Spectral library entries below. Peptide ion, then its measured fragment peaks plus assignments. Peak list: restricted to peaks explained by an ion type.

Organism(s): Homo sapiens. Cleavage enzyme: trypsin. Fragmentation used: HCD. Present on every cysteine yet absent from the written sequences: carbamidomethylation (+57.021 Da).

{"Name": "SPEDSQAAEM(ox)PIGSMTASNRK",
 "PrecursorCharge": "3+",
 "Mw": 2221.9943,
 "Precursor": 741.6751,
 "x": [951.472, 342.132, 157.098, 676.377, 1161.607, 429.165, 185.093, 504.297, 575.331, 296.126, 894.446, 314.137, 915.380, 129.103, 715.298, 268.167],
 "abundance": [100, 59, 55, 52, 47, 42, 38, 35, 33, 31, 27, 25, 24, 24, 21, 20],
 "assignment": ["y9+", "internal-PED", "a2+", "y6+", "y11+", "b4+", "b2+", "y4+", "y5+", "b3-H2O+", "y8+", "b3+", "b9+", "y1-H2O+", "b7+", "internal-PIG"]}
P(correct): 0.98

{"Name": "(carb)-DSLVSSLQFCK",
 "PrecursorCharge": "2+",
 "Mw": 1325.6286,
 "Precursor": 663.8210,
 "x": [869.417, 359.156, 968.488, 341.145, 246.071, 173.128, 782.387, 454.211, 307.143, 201.123, 147.113, 458.222, 695.354, 331.160, 582.274, 228.061, 187.107, 242.149, 159.040],
 "abundance": [100, 56, 47, 40, 34, 28, 25, 25, 20, 16, 14, 14, 13, 12, 10, 9, 9, 9, 6],
 "assignment": ["y7+", "b3+", "y8+", "b3-H2O+", "b2+", "internal-SL-CO", "y6+", "y3+", "y2+", "internal-SL", "y1+", "b4+", "y5+", "a3+", "y4+", "b2-H2O+", "internal-VS", "internal-LQ", "b1+"]}
P(correct): 0.99

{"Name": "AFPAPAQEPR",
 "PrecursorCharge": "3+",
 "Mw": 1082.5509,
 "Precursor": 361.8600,
 "x": [120.081, 272.171, 697.360, 191.117, 141.102, 169.097, 349.184, 600.307, 529.271, 175.118, 512.245, 401.213, 255.144, 387.201, 219.112, 297.154, 316.165, 337.185, 768.397, 426.196, 266.149, 484.251, 383.202, 340.670, 511.259, 680.332, 359.205, 158.092, 136.589, 240.134],
 "abundance": [100, 87, 73, 69, 43, 36, 34, 31, 30, 21, 16, 15, 14, 13, 11, 10, 10, 10, 10, 9, 7, 6, 5, 5, 5, 4, 4, 4, 3, 3],
 "assignment": ["immonium F", "y2+", "y6+", "a2+", "internal-PA-CO", "internal-PA", "y6++", "y5+", "y4+", "y1+", "y4-NH3+", "y3+", "y2-NH3+", "b4+", "b2+", "internal-PAQ", "b3+", "internal-PAPA", "y7+", "internal-PAQE", "internal-PAP", "b5+", "y3-H2O+", "y6-NH3++", "y4-H2O+", "y6-NH3+", "a4+", "y1-NH3+", "y2++", "internal-APA"]}
P(correct): 0.90

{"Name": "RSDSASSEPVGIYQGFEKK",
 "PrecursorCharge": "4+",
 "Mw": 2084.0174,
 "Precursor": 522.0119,
 "x": [169.134, 129.103, 136.076, 147.113, 102.056, 120.081, 446.200, 517.237, 1069.567, 130.087, 673.291, 254.150, 359.167, 197.129, 899.464, 608.341, 489.245, 428.190, 604.268, 633.350, 586.260, 691.302, 820.345, 199.072, 792.353, 275.208, 217.082, 101.072],
 "abundance": [100, 92, 90, 66, 64, 63, 52, 50, 48, 47, 36, 36, 36, 34, 32, 30, 28, 24, 24, 23, 23, 22, 21, 19, 18, 16, 15, 14],
 "assignment": ["internal-PV-CO", "y1-H2O+", "immonium Y", "y1+", "immonium E", "immonium F", "b4+", "b5+", "y9+", "y1-NH3+", "b7-H2O+", "internal-PVG", "b3+", "internal-PV", "y7+", "y5+", "a5+", "b4-H2O+", "b6+", "y11++", "b6-H2O+", "b7+", "b8+", "internal-SE-H2O", "a8+", "y2+", "internal-SE", "immonium Q"]}
P(correct): 0.99